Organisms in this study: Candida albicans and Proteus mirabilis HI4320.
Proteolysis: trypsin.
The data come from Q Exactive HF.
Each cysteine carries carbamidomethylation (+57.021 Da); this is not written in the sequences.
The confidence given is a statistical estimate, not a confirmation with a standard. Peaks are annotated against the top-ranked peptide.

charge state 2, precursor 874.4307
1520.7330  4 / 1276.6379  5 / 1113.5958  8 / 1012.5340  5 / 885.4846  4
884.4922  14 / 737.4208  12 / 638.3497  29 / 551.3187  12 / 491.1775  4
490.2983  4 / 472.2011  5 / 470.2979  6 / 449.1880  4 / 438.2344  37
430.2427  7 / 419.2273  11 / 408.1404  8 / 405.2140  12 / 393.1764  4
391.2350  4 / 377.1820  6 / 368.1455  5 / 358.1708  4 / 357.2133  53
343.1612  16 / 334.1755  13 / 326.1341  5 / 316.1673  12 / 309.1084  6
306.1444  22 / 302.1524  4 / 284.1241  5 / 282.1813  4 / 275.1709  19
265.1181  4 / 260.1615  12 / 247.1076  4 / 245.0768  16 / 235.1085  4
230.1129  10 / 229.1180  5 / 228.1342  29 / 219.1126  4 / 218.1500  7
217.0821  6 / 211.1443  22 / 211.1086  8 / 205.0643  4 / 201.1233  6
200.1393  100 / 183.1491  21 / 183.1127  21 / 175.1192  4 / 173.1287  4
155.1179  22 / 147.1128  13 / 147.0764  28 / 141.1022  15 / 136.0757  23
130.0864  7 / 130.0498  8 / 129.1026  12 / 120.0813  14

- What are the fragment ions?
  y1 +K: 147.1128
y2 +A: 218.1500
y3 +G: 275.1709
y4 +Y: 438.2344
y5 +I: 551.3187
y6 +S: 638.3497
y7 +V: 737.4208
y8 +F: 884.4922
y10 +TQ: 1113.5958
y13 +DEY: 1520.7330
b2 +NI: 228.1342
b3 +D: 343.1612
b4 +E: 472.2011
y1-H2O: 129.1026
y1-NH3: 130.0864
y2-NH3: 201.1233
b2-NH3: 211.1086
b3-NH3: 326.1341
a2: 200.1393
internal-DE-CO: 217.0821
internal-ID: 229.1180
internal-TQ: 230.1129
internal-DE: 245.0768
internal-YT-H2O: 247.1076
internal-YT: 265.1181
internal-FVS-H2O: 316.1673
internal-FVS: 334.1755
internal-TQF: 377.1820
internal-YTQ: 393.1764
internal-IYGA: 405.2140
internal-DEY: 408.1404
imm(F): 120.0813
imm(Y): 136.0757

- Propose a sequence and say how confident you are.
  NIDEYTQFVSIYGAK
Confidence: near certain
Competing matches: nothing close

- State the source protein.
  Aspartate--tRNA ligase (aspS, B4ETP3, Proteus mirabilis), residues 333 to 347.

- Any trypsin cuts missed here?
  It has none.

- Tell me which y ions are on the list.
  y1, y2, y3, y4, y5, y6, y7, y8, y10 and y13.